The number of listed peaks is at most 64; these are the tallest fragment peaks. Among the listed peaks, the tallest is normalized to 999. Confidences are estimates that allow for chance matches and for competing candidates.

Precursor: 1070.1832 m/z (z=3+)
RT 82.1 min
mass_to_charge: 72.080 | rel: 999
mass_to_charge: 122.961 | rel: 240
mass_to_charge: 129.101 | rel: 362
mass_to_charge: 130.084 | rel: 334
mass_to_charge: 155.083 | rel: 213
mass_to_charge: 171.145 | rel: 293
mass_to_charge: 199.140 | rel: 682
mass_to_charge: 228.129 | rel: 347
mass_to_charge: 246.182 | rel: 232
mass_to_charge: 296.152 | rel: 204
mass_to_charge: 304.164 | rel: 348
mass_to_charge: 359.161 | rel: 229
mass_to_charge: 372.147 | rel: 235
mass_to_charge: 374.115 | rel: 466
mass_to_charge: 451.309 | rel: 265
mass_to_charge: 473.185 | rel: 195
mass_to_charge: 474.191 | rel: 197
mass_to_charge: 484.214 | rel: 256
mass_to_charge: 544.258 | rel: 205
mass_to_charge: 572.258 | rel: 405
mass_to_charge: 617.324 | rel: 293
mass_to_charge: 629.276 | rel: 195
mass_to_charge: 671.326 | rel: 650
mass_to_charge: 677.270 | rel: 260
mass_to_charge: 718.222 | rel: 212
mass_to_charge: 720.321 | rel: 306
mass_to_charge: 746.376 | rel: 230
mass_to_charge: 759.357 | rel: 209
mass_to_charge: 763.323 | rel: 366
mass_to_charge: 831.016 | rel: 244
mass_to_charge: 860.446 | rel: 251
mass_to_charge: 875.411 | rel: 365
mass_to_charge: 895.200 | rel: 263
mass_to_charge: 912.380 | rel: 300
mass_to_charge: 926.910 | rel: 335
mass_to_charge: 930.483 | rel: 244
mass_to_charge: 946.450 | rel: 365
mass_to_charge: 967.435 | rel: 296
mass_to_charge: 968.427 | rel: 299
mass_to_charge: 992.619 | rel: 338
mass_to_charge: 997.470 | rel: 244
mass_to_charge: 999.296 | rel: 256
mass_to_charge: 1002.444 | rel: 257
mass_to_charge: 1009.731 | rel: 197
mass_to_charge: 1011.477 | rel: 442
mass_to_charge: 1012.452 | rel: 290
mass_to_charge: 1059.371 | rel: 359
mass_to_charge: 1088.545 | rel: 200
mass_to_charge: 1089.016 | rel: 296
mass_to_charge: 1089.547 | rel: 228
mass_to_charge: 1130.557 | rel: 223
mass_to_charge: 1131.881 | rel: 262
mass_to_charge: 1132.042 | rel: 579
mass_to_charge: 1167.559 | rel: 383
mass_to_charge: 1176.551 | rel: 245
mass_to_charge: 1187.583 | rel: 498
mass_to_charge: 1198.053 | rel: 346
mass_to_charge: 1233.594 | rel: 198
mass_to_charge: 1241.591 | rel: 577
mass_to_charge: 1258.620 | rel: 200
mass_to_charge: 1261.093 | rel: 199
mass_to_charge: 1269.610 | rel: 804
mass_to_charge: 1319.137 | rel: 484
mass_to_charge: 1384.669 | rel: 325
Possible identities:
1. VVDEEVGFASPQSDQLAGVAGAEAIEGENAVK, carrying a sodium ion in place of a proton (+21.982 Da) at an undetermined site (confidence 40%)
Precursor neutral mass: 3207.528 Da
Labelled peaks: imm V 72.08 | y1-H2O 129.10 | y1-NH3 130.08 | b2 199.14 | y2 246.18 | internal-VGF 304.16 | internal-VDEE 473.19 | a5 544.26 | b5 572.26 | y6 617.32 | b6 671.33 | y7 746.38 | b8 875.41 | y9 930.48 | b9 946.45 | y22++ 1088.55 | b11 1130.56 | y23++ 1132.04 | y24++ 1167.56 | y12 1187.58 | b12-NH3 1241.59 | b12 1258.62 | y26-NH3++ 1261.09 | y26++ 1269.61 | y27++ 1319.14

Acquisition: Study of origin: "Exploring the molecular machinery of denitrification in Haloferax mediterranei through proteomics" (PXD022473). Sample from Haloferax mediterranei ATCC 33500. Recorded for this sample: strain: R-4 (ATCC 33500); material: membrane fraction (detergent micelles); genotype: wild type; treatment: anaerobic with 50 mM nitrate (denitrifying); time: 6 days anaerobic incubation; medium: 20% salt water with 0.5% yeast extract; extract: Triton X-100 solubilised membrane proteins; method: reversed-phase peptide LC, positive ESI QTOF, Auto MS/MS. Enzyme: trypsin. Tandem mass spectra were obtained by CID.